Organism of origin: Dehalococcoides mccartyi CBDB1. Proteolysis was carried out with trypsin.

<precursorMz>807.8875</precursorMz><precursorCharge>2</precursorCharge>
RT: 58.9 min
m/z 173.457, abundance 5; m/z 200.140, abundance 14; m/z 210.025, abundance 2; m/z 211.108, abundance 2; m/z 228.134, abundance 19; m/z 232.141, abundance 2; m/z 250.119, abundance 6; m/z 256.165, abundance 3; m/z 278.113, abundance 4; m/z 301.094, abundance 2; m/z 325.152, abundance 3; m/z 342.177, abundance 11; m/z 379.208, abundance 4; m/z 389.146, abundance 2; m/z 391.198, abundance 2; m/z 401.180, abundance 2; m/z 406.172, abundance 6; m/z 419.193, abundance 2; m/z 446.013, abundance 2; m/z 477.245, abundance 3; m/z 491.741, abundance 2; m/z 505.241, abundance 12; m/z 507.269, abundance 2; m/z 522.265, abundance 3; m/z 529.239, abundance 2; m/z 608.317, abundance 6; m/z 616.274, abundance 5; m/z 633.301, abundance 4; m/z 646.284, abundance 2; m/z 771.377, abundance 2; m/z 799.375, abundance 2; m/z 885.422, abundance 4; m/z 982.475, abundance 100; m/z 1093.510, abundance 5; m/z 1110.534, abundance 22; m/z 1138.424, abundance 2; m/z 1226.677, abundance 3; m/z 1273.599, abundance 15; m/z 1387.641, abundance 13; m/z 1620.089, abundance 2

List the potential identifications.
NLNYQPNYTQFGR, firm

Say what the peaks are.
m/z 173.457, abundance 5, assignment unassigned; m/z 200.140, abundance 14, assignment a2; m/z 210.025, abundance 2, assignment unassigned; m/z 211.108, abundance 2, assignment b2-NH3; m/z 228.134, abundance 19, assignment b2; m/z 232.141, abundance 2, assignment y2; m/z 250.119, abundance 6, assignment int NY-CO; m/z 256.165, abundance 3, assignment unassigned; m/z 278.113, abundance 4, assignment int NY; m/z 301.094, abundance 2, assignment unassigned; m/z 325.152, abundance 3, assignment b3-NH3; m/z 342.177, abundance 11, assignment b3; m/z 379.208, abundance 4, assignment y3; m/z 389.146, abundance 2, assignment unassigned; m/z 391.198, abundance 2, assignment int LNY; m/z 401.180, abundance 2, assignment unassigned; m/z 406.172, abundance 6, assignment int NYQ; m/z 419.193, abundance 2, assignment unassigned; m/z 446.013, abundance 2, assignment unassigned; m/z 477.245, abundance 3, assignment a4; m/z 491.741, abundance 2, assignment y8²⁺; m/z 505.241, abundance 12, assignment b4; m/z 507.269, abundance 2, assignment y4; m/z 522.265, abundance 3, assignment unassigned; m/z 529.239, abundance 2, assignment unassigned; m/z 608.317, abundance 6, assignment y5; m/z 616.274, abundance 5, assignment b5-NH3; m/z 633.301, abundance 4, assignment b5; m/z 646.284, abundance 2, assignment unassigned; m/z 771.377, abundance 2, assignment y6; m/z 799.375, abundance 2, assignment precursor-NH3²⁺; m/z 885.422, abundance 4, assignment y7; m/z 982.475, abundance 100, assignment y8; m/z 1093.510, abundance 5, assignment y9-NH3; m/z 1110.534, abundance 22, assignment y9; m/z 1138.424, abundance 2, assignment unassigned; m/z 1226.677, abundance 3, assignment unassigned; m/z 1273.599, abundance 15, assignment y10; m/z 1387.641, abundance 13, assignment y11; m/z 1620.089, abundance 2, assignment unassigned

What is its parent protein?
Peptidyl-prolyl cis-trans isomerase (ppiB, A0A916NZM8), residues 155 to 167.

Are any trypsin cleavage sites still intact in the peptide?
Missed cleavages: none.

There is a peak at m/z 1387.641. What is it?
The signal at m/z 1387.641 is annotated y11: the last 11 residues (NYQPNYTQFGR), charge 1+.